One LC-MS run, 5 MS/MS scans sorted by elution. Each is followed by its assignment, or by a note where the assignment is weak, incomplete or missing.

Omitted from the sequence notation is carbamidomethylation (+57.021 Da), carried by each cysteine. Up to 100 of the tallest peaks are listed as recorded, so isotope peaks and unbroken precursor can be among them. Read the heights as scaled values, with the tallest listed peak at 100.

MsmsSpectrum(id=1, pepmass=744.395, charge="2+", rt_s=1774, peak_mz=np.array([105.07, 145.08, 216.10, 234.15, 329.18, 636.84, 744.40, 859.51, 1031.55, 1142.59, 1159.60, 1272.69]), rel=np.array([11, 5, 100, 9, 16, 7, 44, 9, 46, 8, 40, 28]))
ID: SQIQGDELRVQSK, very likely, 90%
Mods: none
Precursor neutral mass: 1486.775 Da
Order taken from the database: S1-Q2, G5-D6, E7-Q11, S12-K13
Annotated peaks: 216.10: b2; 1031.55: y9; 744.40: prec(2+); 1159.60: y10; 1272.69: y11; 329.18: b3; 859.51: y7; 234.15: y2; 1142.59: y10-NH3; 636.84: y11(2+)

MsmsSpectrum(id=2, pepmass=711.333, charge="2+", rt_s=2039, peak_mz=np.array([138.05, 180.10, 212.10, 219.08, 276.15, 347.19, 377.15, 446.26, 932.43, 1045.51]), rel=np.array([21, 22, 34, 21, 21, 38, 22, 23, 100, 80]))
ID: ASAM[Oxidation]LDDQQVAEK, very likely, 90%
Mods: oxidation on M4
Precursor neutral mass: 1420.651 Da
Order taken from the database: A1-M4, D6-Q9, E12-K13
Annotated peaks: 932.43: y8; 1045.51: y9; 347.19: y3; 212.10: b3-H2O; 446.26: y4; 377.15: b4; 276.15: y2; 219.08: int. AM[Oxidation]

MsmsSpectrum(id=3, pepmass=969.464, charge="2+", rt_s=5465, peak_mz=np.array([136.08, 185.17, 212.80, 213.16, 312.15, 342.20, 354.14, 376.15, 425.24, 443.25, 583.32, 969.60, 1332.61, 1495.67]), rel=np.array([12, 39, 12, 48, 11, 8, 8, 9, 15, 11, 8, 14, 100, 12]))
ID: IVETYPTDESYGFAFAK, very likely, 90%
Mods: none
Precursor neutral mass: 1936.913 Da
Order taken from the database: I1-V2, P6-G12, F13-K17
Annotated peaks: 1332.61: y12; 213.16: b2; 185.17: a2; 425.24: b4-H2O; 1495.67: y13; 136.08: immonium Y; 443.25: b4; 583.32: y5; 342.20: b3

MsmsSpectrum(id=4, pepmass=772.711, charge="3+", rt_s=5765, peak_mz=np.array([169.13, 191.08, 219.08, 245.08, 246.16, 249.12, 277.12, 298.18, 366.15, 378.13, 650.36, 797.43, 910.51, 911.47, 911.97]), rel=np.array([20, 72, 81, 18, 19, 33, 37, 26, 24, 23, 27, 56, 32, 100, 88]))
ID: SMFEPVTPGGFRVPNTNFYR, toss-up, 60%; alternatively anything else, toss-up, 40%
Precursor neutral mass: 2315.111 Da
Annotated peaks: 911.47: y16(2+); 911.97: y16(2+) 13C; 219.08: b2; 191.08: a2; 277.12: int. FE; 249.12: int. FE-CO; 298.18: int. PVT; 366.15: b3

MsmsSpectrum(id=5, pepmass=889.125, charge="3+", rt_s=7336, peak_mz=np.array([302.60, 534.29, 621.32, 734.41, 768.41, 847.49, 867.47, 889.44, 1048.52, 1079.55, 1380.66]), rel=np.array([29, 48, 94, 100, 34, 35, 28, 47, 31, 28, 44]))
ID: LAQQAQGAVAAYLDGETMLLSATSAGK, very likely, 90%
Mods: none
Precursor neutral mass: 2664.353 Da
Order taken from the database: L1-A8, A10-L13, D14-M18, A22-K27
Annotated peaks: 734.41: y8; 621.32: y7; 534.29: y6; 1380.66: y14; 847.49: y9; 768.41: b8; 867.47: b9

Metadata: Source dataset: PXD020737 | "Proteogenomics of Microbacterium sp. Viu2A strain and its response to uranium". Material from Microbacterium sp. was analysed. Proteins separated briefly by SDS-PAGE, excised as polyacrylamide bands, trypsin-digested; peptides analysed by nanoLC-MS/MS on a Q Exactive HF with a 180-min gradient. Experimental condition: strain: Viu2A. Enzyme used for proteolysis: trypsin. The instrument used was Q Exactive HF.